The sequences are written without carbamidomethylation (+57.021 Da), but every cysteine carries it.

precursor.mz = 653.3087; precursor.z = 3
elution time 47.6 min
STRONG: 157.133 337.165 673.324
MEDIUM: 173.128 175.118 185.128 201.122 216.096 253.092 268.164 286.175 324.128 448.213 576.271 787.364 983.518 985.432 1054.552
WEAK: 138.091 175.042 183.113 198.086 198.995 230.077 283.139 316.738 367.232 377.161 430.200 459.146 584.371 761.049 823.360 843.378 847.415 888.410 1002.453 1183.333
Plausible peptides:
- AITVNDNDLNTNPQGTDR | 99%
Matched intensity: 77%
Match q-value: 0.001
Protein match: Uncharacterized protein (NVIE_016740, A0A060HS03)
Residues: 850-867
Species: Nitrososphaera viennensis
Observed mass: 1956.904 Da
Labelled peaks: 157.133 a2 | 173.128 internal TV-CO | 175.118 y1 | 183.113 internal TV-H2O | 185.128 b2 | 201.122 internal TV | 216.096 y4-NH3++ | 230.077 internal ND | 268.164 b3-H2O | 283.139 internal PQG | 286.175 b3 | 337.165 y6++ | 367.232 b4-H2O | 430.200 y4-H2O | 448.213 y4 | 459.146 internal NDND | 576.271 y5 | 673.324 y6 | 787.364 y7 | 843.378 b8 | 888.410 y8 | 985.432 y9-NH3 | 1002.453 y9

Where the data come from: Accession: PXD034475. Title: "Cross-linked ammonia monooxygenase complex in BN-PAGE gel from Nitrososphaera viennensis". Taxon: Nitrososphaera viennensis EN76. The study investigates the subunit composition and structure of the archaeal ammonia monooxygenase (AMO) complex. This dataset holds the in-gel DSSO cross-linking of the AMO band cut from a blue-native PAGE gel of Nitrososphaera viennensis membrane extracts, one sample measured with and without FAIMS at several compensation voltages. Sample conditions: strain: EN76; material: membrane protein complex (ammonia monooxygenase band); treatment: DSSO cross-linking; medium: freshwater medium with ammonium chloride and pyruvate, continuous culture; extract: DDM membrane extract, BN-PAGE band 7. Protease: trypsin. The instrument in this experiment was Q Exactive HF; ions were fragmented by HCD.